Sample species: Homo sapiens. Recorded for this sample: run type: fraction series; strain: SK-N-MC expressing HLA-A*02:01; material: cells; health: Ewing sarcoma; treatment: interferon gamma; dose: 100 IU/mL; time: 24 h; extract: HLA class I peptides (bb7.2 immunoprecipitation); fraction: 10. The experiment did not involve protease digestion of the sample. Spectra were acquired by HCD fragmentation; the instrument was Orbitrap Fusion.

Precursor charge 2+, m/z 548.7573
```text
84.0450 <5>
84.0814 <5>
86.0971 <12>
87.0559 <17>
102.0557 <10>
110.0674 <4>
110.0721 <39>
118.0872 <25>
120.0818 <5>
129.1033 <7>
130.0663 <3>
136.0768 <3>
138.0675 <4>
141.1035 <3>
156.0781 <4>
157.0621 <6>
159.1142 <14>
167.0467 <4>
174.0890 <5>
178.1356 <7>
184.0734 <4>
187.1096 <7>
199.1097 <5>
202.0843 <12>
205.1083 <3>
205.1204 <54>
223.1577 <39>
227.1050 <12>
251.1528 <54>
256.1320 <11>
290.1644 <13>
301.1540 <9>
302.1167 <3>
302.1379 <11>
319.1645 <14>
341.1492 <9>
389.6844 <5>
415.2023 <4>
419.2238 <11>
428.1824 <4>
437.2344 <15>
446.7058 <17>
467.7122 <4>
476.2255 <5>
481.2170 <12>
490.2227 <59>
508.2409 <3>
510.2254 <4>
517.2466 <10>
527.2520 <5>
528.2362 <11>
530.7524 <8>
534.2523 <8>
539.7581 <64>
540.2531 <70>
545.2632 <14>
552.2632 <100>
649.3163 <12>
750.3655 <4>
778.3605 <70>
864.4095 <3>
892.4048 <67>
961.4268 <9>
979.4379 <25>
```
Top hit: HLWDPENSV (prob. 99%)
Formula: C49H69N13O16; Error: +1.4 ppm; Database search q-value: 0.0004; Source protein: E3 ubiquitin-protein ligase FANCL (FANCL, Q9NW38); Taxon: Homo sapiens; Order taken from the database: H1-L2
Assignments:
b4	552.2632
parent-NH3^2	540.2531
b6	778.3605
b7	892.4048
parent-H2O^2	539.7581
b8^2	490.2227
b2	251.1528
y2	205.1204
H immonium	110.0721
a2	223.1577
y1	118.0872
b8	979.4379
N immonium	87.0559
b7^2	446.7058
b3	437.2344
y3	319.1645
y5	545.2632
b8-H2O^2	481.2170
int NS	202.0843
int PE	227.1050
L/I immonium	86.0971
b5	649.3163
b3-H2O	419.2238
y5-NH3	528.2362
y3-NH3	302.1379
E immonium	102.0557
int PEN	341.1492
b8-H2O	961.4268
y3-H2O	301.1540
b4-H2O	534.2523
y2-H2O	187.1096
b6^2	389.6844
int PE-CO	199.1097
int NS-CO	174.0890
E-H2O immonium	84.0450
y5-H2O	527.2520
int NS-H2O	184.0734
int LWD	415.2023
int PENS	428.1824
a6	750.3655
a7	864.4095
int WD	302.1167